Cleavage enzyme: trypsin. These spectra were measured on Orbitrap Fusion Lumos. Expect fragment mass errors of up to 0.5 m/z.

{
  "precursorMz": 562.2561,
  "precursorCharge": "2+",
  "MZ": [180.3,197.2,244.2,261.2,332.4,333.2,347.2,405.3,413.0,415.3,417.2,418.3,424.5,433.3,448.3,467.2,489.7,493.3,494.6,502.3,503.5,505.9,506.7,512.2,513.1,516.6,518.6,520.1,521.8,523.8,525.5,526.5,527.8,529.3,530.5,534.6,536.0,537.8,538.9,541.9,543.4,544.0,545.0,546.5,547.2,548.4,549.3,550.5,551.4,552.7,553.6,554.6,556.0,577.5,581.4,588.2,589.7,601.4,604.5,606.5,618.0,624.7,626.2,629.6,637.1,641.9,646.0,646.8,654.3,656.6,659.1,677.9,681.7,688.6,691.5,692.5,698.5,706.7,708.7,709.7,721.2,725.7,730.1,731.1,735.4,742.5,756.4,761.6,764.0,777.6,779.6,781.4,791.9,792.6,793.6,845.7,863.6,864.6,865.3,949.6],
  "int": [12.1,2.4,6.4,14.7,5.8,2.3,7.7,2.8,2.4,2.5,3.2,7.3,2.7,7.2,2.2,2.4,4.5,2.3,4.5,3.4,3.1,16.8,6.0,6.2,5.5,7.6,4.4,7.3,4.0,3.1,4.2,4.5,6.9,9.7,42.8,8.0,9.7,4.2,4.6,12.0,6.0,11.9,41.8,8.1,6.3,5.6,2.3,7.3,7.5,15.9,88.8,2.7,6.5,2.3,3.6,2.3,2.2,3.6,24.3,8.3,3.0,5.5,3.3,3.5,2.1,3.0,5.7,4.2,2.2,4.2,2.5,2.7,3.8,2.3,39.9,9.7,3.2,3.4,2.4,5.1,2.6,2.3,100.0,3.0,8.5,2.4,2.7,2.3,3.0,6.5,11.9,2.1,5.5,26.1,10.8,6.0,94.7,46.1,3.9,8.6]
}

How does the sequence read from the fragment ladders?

The precursor ion (m/z 562.2561, charge 2+) has a neutral mass of 1122.498 Da.

y ions, from the C-terminus, starting at water plus a proton (19.018):
y 347.2: +328.2 = a gap that this step does not resolve
y 418.3: +71.1 = A
y 604.5: +186.2 = a gap (could be W, or A + D, or E + G, or S + V, in either order)
y 691.5: +87.0 = S
y 792.6: +101.1 = T
y 863.6: +71.0 = A
Remaining mass between the last y ion and MH+: 259.9 = a gap (could be E + M, or F + L/I, or L/I + M(+15.99), or P + Y, in either order)

We read the b series from the N-terminus, starting from a proton (1.007):
b2 261.2: +260.2 = a gap (could be E + M, or F + L/I, or L/I + M(+15.99), or P + Y, in either order)
b3 332.4: +71.2 = A
b 577.5: +245.1 = a gap (could be M + N, in either order)
b 777.6: +200.1 = a gap (could be A + E, or C + P, or L/I + S, or T + V, in either order)
b 949.6: +172.0 = a gap (could be A + T, or D + G, in either order)
Final b -> MH+ less water: 155.9 = R

Across the two ladders, b 577.5 to the complement of y 604.5: 57.5 = G
Across the two ladders, b 577.5 to the complement of y 418.3: 128.7 = E

These singly charged ions give only part of the sequence: [260.2]ATSGEA[172.0]R.

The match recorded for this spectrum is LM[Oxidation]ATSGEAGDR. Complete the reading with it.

The gap of 260.2 is LM[Oxidation], calculated 260.119.
The gap of 172.0 is GD, calculated 172.048.
Its calculated mass is 1122.498 Da, and the precursor gives 1122.498.

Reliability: high, 99%
Annotated peaks:
261.2  b2
332.4  b3
347.2  y3
415.3  b4-H2O
418.3  y4
505.9  y10++
529.3  y5-H2O
553.6  prec-H2O++
577.5  b6
604.5  y6
688.6  b7-H2O
691.5  y7
692.5  y7 isotope
777.6  b8
792.6  y8
793.6  y8 isotope
863.6  y9
864.6  y9 isotope
949.6  b10